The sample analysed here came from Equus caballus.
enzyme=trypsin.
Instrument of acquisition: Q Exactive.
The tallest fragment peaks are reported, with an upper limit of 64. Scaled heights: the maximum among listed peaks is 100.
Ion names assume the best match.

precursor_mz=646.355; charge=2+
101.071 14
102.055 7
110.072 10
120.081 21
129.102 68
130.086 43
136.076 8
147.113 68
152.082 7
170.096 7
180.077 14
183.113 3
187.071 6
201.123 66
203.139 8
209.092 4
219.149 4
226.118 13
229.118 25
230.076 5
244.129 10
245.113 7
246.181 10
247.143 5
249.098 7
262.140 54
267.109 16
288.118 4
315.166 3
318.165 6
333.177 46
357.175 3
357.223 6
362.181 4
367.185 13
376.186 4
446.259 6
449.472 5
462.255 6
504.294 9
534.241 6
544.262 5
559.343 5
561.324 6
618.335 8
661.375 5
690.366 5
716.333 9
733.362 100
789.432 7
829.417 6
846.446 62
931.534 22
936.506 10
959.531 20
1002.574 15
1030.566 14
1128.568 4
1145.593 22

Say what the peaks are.
imm(F) 120.08, y_1-H2O 129.10, y_1-NH3 130.09, y_1 147.11, int. SL-H2O 183.11, int. AD 187.07, int. SL 201.12, int. ND 230.08, y_2-H2O 244.13, y_2-NH3 245.11, y_2 262.14, y_3-H2O 315.17, y_3 333.18, b_3 357.22, b_6^2+ 367.19, y_4 446.26, b_4 504.29, y_5 559.34, b_5 618.34, b_6-NH3 716.33, b_6 733.36, b_7-NH3 829.42, b_7 846.45, a_8 931.53, b_8 959.53, a_9 1002.57, b_9 1030.57, b_10-NH3 1128.57, b_10 1145.59

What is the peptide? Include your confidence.
1) RSLFNDLIADK (prob. 99%)
Probable co-eluting peptide: DLQFVEVTDVK, charge 2, m/z 646.84; its peaks: b_2 229.12, y_2 246.18, b_3 357.18, y_4 462.26, y_5 561.32, y_6 690.37, y_7 789.43, y_8 936.51